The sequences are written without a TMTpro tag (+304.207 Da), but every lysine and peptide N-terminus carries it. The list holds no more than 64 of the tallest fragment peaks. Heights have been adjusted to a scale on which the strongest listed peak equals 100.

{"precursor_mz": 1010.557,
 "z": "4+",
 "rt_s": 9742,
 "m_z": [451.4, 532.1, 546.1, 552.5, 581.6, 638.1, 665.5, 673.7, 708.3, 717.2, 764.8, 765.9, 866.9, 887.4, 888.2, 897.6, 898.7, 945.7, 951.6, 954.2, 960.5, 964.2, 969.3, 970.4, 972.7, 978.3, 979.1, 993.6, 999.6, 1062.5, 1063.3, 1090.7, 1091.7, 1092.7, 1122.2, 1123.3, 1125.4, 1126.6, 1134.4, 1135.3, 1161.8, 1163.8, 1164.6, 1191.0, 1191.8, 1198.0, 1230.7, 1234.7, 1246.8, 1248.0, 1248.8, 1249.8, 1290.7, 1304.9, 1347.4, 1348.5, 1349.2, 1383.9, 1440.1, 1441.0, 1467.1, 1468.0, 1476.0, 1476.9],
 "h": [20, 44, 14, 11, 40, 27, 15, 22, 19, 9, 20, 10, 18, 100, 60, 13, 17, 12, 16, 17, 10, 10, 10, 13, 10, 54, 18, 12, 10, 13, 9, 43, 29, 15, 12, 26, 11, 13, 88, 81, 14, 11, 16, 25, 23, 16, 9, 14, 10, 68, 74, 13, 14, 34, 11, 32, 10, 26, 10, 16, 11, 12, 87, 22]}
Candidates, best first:
1. EATTLANGVLASLNLPAAIEDVSGDTVPQSILTK with a sodium ion in place of a proton (+21.982 Da); the site is not settled (40%)
Observed mass: 4038.199 Da
Peak assignments: 451.4 = y1+, 532.1 = b8++, 546.1 = y7++, 552.5 = y2+, 581.6 = b9++, 665.5 = y3+, 993.6 = y6+, 1062.5 = b8+, 1090.7 = y7+, 1091.7 = y7+ isotope, 1134.4 = y19++, 1161.8 = b9+, 1191.0 = y20++, 1234.7 = b22++, 1248.0 = y21++, 1290.7 = y9+, 1440.1 = y25++

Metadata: The sample originates from Homo sapiens. Recorded for this sample: strain: HEK293T; material: cultured cells; extract: AHA-labelled newly synthesized proteins, streptavidin enrichment. Protease for the digest: trypsin. Instrument: Orbitrap Fusion Lumos, CID. Fragment tolerance: 0.5 m/z.